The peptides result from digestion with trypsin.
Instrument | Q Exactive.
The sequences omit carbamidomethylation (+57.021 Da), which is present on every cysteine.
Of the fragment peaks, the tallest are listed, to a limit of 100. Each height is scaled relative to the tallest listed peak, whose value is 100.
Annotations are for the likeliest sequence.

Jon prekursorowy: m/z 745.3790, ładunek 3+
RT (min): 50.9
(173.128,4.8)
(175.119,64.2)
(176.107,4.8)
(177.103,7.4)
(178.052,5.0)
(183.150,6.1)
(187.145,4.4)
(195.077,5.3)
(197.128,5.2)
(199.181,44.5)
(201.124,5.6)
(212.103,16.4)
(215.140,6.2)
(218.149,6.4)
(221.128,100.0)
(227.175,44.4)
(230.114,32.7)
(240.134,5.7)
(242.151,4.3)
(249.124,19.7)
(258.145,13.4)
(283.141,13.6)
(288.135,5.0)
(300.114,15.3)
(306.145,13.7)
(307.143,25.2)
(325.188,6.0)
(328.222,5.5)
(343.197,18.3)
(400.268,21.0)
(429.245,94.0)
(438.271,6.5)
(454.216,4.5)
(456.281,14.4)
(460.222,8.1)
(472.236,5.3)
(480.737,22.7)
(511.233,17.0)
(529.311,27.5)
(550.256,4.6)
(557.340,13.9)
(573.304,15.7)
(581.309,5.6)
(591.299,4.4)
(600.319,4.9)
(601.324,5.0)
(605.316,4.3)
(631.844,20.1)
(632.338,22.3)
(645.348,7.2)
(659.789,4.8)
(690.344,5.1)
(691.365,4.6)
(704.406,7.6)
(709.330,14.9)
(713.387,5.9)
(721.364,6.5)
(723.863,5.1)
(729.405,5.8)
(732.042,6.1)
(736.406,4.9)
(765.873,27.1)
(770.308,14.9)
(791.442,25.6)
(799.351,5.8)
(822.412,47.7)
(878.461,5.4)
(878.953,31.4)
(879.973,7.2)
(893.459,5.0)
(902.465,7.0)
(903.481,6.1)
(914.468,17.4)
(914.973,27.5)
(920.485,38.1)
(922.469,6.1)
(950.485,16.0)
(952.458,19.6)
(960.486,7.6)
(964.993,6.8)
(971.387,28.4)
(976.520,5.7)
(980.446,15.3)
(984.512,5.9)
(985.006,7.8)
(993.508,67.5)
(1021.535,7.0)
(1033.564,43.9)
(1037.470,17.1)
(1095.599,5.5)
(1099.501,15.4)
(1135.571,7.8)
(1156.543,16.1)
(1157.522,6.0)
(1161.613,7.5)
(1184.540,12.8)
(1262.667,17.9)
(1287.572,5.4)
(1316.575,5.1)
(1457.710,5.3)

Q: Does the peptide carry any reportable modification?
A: No, there is none to report.

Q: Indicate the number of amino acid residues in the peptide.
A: Its length is 19 residues.

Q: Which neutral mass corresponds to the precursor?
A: 2233.115 Da, found by subtracting 1.00728 from the m/z and multiplying the difference by 3.

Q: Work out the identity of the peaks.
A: y1 175.119 | y3 400.268 | y4 529.311 | y7²⁺ 480.737 | y10²⁺ 659.789 | y11²⁺ 709.330 | y12²⁺ 765.873 | y13²⁺ 822.412 | y14²⁺ 878.953 | y15²⁺ 914.468 | y16²⁺ 964.993 | y17²⁺ 993.508 | b2 249.124 | b3 306.145 | b7 704.406 | y17-H2O²⁺ 984.512 | y17-NH3²⁺ 985.006 | b3-H2O 288.135 | b5-H2O 460.222 | b6-H2O 573.304 | a2 221.128 | int GTA-H2O 212.103 | int GTA 230.114 | int GTAI 343.197 | y15²⁺+i 914.973

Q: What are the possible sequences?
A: TFGTAIIIVNEDCRDEPKR, 0.99

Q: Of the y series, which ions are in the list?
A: y1, y3, y4, y7, y10, y11, y12, y13, y14, y15, y16 and y17.

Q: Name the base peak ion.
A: What appears at m/z 221.128 is a2, namely the first 2 residues (TF), charge 1+, minus CO.

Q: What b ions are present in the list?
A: b2, b3 and b7.